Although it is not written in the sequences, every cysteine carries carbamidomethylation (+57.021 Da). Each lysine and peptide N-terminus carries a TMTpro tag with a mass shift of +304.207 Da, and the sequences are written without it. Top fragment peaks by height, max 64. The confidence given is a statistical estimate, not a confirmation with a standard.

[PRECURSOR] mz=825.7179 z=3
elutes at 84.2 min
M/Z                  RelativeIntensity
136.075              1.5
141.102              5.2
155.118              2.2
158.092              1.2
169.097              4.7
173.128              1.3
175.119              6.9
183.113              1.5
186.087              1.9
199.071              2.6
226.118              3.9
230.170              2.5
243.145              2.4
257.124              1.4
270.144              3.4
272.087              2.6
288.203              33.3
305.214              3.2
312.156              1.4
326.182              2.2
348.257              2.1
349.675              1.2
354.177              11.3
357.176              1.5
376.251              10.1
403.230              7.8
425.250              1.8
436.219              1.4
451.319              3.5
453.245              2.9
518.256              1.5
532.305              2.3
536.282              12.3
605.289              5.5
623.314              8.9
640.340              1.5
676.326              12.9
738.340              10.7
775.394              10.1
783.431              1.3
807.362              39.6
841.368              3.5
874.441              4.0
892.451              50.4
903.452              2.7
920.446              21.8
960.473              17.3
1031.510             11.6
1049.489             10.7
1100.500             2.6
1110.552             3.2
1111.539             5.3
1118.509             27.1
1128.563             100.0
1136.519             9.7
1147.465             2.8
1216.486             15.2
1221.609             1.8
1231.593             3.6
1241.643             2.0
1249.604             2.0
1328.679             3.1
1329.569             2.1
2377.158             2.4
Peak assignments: 175.119: y1 +R | 288.203: y2 +L | 403.230: y3 +D | 518.256: y4 +D | 605.289: y5 +S | 676.326: y6 +A | 775.394: y7 +V | 903.452: y8 +Q | 960.473: y9 +G | 1031.510: y10 +A | 1128.563: y11 +P | 1241.643: y12 +I | 1328.679: y13 +S | 376.251: b1 +A | 536.282: b2 +C | 623.314: b3 +S | 738.340: b4 +D | 1147.465: b7 +S(+79.97)LE | 158.092: y1-17 | 1110.552: y11-18 | 1111.539: y11-17 | 807.362: b5-98 | 920.446: b6-98 | 1049.489: b7-98 | 1136.519: b8-98 | 1216.486: b8-18 | 1249.604: b9-98 | 1329.569: b9-18 | 348.257: a1 | 141.102: internal-PA-28 | 169.097: internal-PA | 186.087: internal-GQ | 226.118: internal-PAG | 257.124: internal-AGQ | 354.177: internal-PAGQ | 453.245: internal-PAGQV | 305.214: cleaved tag
Interpretation: ACSDS(+79.97)LESIPAGQVASDDLR
How sure: 99%
Mods: phosphorylation on S5
Mass error: -0.1 ppm
Matched intensity: 75%
Bond coverage: 17 of 19
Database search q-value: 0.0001
Stretches of unproven order: S5-E7

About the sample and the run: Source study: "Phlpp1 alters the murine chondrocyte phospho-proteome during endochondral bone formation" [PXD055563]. The sample derives from Mus musculus. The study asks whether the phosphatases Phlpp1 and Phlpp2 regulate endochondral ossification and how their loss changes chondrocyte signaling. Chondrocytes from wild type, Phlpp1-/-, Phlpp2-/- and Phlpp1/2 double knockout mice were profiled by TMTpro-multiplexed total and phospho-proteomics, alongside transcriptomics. Conditions of this sample: material: chondrocytes; extract: phosphopeptide enriched (Fe-NTA); fraction: 05. Cleaved with trypsin. Acquisition was done on Orbitrap Fusion Lumos.